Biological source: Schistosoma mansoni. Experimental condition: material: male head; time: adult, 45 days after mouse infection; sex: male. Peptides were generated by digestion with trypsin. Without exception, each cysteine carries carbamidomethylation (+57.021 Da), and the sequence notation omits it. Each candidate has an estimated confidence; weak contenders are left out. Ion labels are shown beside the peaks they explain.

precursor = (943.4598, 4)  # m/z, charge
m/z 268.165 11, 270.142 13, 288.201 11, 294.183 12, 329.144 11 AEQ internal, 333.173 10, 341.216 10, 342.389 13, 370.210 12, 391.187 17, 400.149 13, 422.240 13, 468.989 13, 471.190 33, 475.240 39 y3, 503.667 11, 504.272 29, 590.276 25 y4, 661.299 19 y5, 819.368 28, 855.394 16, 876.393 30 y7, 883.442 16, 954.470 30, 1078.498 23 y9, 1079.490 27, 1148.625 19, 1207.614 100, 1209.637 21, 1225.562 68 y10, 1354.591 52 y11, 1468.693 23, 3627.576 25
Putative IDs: {"ALAEQAMINFLNSETDQVQSLLEFTTSQADYHR": 0.60}
Neutral mass: 3769.810 Da